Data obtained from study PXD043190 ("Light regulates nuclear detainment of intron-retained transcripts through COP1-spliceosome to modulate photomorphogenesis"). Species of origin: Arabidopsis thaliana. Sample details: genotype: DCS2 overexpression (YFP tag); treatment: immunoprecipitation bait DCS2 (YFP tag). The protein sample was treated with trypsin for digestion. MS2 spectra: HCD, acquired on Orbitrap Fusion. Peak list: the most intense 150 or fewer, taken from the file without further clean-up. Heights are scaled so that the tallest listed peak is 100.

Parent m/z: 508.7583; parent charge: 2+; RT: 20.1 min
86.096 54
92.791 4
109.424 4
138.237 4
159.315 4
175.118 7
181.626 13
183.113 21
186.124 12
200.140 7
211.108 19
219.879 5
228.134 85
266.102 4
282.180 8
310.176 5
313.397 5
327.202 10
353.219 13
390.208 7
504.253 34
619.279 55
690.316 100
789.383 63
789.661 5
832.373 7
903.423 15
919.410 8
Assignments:
mz,ion
175.118,y1+
390.208,y4+
504.253,y5+
619.279,y6+
690.316,y7+
789.383,y8+
903.423,y9+
228.134,b2+
327.202,b3+
211.108,b2-NH3+
310.176,b3-NH3+
200.140,a2+
86.096,L/I immonium
Interpretation: LNVADNSGAR
Conf.: 99%
Monoisotopic mass: 1015.5047 Da; Precursor mass error: -2.6 ppm; Matched intensity: 80%; Backbone bonds with an ion: 7 of 9; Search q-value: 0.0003; Peptide ends: one end was not made by the enzyme